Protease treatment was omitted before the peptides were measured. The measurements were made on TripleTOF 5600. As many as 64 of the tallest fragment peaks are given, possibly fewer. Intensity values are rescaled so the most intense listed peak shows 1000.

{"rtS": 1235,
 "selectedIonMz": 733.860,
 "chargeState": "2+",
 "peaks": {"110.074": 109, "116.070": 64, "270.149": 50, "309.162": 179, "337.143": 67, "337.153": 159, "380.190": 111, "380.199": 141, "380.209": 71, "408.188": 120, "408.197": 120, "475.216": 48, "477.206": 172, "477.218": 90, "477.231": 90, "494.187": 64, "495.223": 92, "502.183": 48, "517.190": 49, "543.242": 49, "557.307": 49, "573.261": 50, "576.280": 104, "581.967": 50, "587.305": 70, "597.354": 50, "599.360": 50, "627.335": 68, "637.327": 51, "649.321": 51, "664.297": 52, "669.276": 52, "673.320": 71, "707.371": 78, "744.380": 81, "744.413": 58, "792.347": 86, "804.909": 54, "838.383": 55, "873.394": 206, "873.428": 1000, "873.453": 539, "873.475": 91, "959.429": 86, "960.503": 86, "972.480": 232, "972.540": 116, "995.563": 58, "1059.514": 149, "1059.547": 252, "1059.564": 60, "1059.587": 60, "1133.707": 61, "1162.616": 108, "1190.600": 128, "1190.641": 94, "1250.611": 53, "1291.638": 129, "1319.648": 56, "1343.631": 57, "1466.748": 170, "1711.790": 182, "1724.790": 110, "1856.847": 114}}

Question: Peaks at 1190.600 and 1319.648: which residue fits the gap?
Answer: The distance between the peaks is 129.048, which fits the residue mass of glutamate (E), 129.043.

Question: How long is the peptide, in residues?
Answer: Residue count: 14.

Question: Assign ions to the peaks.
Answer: 873.428 -> y7, 972.480 -> y8 +V, 1059.547 -> y9 +S, 337.153 -> b4, 408.188 -> b5 +A, 495.223 -> b6 +S, 960.503 -> b10, 1190.600 -> b12 +TE, 1319.648 -> b13 +E, 477.206 -> b6-H2O, 576.280 -> b7-H2O, 673.320 -> b8-H2O, 587.305 -> b12-NH3++, 380.190 -> a5, 1162.616 -> a12

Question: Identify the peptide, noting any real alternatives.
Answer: [Gln->pyro-Glu]-QAGPASVPLRTEEE (confidence 0.99)

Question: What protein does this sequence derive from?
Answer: Protein disulfide-isomerase A3 (PDIA3, P30101), residues 131 to 144.

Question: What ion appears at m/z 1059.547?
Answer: m/z 1059.547 is assigned as y9, that is, the last 9 residues (SVPLRTEEE), charge 1+.

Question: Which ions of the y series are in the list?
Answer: y7, y8 and y9.